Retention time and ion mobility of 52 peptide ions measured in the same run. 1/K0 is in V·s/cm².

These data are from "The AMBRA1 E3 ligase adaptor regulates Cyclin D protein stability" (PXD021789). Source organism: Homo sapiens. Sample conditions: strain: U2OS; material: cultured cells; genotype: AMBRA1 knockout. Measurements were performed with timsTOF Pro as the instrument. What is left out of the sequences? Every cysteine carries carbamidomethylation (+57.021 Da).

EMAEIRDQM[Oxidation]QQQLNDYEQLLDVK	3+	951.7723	29.0	1.021
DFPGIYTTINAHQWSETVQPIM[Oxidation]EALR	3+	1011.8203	32.6	1.065
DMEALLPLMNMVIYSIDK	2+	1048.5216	47.0	1.223
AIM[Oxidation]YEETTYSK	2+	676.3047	10.3	0.964
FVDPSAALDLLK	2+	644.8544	29.7	0.967
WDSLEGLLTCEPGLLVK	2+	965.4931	33.9	1.175
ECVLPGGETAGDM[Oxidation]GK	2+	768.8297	10.9	1.015
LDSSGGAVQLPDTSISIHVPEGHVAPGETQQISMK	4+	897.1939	24.5	1.054
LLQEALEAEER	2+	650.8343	16.6	0.964
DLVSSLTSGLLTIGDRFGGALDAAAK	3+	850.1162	43.6	1.007
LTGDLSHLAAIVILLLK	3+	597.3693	46.9	0.903
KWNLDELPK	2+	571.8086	17.7	0.956
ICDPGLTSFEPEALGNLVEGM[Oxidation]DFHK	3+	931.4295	30.8	1.143
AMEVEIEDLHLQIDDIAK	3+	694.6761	28.9	0.929
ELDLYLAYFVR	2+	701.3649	33.5	1.009
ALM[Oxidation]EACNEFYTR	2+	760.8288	14.2	1.030
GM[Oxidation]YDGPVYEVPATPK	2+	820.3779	17.6	1.047
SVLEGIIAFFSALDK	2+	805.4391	47.0	1.123
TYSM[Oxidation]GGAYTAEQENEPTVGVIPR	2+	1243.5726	19.2	1.264
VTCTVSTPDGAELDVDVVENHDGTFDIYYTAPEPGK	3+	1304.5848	29.1	1.166
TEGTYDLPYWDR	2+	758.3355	20.9	1.019
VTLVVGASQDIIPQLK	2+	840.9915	27.5	1.159
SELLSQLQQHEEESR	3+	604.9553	16.6	0.867
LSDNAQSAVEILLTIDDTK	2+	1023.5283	33.9	1.202
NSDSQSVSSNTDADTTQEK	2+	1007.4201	3.9	1.127
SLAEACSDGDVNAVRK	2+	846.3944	9.1	1.146
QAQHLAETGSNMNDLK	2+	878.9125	9.7	1.103
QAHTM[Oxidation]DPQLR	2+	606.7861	0.5	0.903
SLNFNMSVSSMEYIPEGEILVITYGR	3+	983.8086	38.3	1.184
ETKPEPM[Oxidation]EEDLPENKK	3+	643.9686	6.8	0.904
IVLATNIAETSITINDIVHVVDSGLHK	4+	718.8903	39.7	0.951
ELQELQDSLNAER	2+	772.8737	17.3	1.038
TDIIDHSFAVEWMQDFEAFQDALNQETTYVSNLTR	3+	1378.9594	46.9	1.190
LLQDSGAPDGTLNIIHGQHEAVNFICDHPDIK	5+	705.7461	24.5	0.981
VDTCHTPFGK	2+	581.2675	8.1	0.911
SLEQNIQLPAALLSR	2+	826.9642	28.1	1.087
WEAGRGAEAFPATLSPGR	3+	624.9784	24.0	0.920
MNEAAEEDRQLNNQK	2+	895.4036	6.0	1.104
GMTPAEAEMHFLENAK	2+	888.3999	22.5	1.165
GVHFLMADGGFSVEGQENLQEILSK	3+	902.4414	31.3	1.019
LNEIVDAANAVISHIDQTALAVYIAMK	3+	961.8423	46.9	1.223
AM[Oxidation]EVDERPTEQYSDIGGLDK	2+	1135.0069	15.8	1.224
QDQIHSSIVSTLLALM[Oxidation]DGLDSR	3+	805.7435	36.1	0.964
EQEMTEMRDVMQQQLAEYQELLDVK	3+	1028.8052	35.0	1.078
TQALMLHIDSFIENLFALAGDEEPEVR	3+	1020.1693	46.8	1.046
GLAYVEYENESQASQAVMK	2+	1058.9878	19.8	1.208
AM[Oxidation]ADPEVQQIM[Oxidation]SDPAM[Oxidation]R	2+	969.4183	13.2	1.131
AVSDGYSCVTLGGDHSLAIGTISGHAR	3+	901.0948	20.9	1.155
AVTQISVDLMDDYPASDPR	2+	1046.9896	24.6	1.196
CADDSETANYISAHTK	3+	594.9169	11.0	0.930
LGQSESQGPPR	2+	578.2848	3.9	0.878
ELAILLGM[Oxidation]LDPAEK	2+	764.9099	29.2	1.055